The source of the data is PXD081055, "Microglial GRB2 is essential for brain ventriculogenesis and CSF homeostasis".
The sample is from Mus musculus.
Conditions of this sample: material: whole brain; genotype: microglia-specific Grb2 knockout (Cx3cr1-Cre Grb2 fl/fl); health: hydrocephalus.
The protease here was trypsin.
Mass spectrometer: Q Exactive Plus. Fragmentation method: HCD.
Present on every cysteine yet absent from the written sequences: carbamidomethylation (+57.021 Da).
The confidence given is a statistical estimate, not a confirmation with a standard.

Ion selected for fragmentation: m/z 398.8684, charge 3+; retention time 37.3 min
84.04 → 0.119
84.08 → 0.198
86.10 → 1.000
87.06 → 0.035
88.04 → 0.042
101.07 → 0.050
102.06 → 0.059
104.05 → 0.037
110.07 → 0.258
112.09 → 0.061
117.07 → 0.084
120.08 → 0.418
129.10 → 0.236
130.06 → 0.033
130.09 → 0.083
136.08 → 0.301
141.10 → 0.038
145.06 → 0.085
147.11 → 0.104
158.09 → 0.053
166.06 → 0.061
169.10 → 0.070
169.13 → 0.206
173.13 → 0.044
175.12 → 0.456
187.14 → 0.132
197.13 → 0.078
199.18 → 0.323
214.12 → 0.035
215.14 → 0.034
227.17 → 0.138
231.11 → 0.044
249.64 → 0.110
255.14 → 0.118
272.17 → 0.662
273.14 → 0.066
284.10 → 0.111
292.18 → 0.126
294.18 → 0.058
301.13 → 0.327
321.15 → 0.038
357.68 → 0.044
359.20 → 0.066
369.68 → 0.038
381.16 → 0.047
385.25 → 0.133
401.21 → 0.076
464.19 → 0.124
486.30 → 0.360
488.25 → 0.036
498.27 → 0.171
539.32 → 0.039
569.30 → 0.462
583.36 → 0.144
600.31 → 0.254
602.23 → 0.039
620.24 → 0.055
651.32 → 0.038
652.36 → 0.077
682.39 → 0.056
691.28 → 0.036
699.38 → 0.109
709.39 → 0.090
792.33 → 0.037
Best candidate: YHYSSATIPR [firm, 99%]
Error: +0.4 ppm; Bonds covered: 6 of 9; Protein: Transmembrane protein 178B (Tmem178b, A0A5F8MQ13); Protein positions: 138-147; Protein's organism: Mus musculus; Observed mass: 1193.583 Da
Identified fragments:
Imm-L/I	86.10
Imm-H	110.07
Imm-R-NH3	112.09
Imm-Y	136.08
y(1)-NH3+	158.09
y(1)+	175.12
int. TI-CO	187.14
int. TI-H2O	197.13
int. TI	215.14
y(2)-NH3+	255.14
y(2)+	272.17
a(2)+	273.14
b(2)+	301.13
y(3)+	385.25
b(3)+	464.19
y(4)+	486.30
b(5)-H2O+	620.24
b(6)-H2O+	691.28
b(7)-H2O+	792.33